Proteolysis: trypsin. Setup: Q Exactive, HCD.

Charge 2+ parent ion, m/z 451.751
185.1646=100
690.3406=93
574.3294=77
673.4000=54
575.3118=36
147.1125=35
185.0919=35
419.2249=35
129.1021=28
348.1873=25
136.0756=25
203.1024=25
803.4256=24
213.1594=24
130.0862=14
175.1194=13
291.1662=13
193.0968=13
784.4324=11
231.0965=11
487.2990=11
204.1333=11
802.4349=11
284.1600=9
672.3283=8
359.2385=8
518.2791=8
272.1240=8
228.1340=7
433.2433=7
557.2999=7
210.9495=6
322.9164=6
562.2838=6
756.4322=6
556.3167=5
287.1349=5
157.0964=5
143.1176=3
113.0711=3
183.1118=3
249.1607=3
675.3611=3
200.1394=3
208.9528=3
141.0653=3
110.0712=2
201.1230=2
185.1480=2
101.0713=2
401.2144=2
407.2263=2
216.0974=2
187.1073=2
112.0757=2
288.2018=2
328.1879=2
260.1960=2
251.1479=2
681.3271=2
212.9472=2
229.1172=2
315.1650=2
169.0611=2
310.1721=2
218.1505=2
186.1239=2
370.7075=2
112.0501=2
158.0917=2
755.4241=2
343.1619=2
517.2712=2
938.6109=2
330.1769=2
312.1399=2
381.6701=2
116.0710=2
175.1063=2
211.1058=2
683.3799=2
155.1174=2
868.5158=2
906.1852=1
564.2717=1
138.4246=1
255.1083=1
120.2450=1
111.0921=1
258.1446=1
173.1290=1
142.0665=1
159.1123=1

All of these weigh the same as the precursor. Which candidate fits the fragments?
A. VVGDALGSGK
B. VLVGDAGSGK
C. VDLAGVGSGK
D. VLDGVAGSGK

VLDGVAGSGK, labeled D.

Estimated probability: 0.99
Identified fragments: 147.1125 y1; 204.1333 y2; 291.1662 y3; 348.1873 y4; 419.2249 y5; 575.3118 y7; 690.3406 y8; 803.4256 y9; 213.1594 b2; 328.1879 b3; 129.1021 y1-H2O; 130.0862 y1-NH3; 186.1239 y2-H2O; 187.1073 y2-NH3; 330.1769 y4-H2O; 401.2144 y5-H2O; 557.2999 y7-H2O; 672.3283 y8-H2O; 310.1721 b3-H2O; 185.1646 a2; 157.0964 int(GV); 201.1230 int(LD-CO); 216.0974 int(AGS); 228.1340 int(GVA); 229.1172 int(LD); 272.1240 int(DGV); 315.1650 int(VAGS); 343.1619 int(DGVA)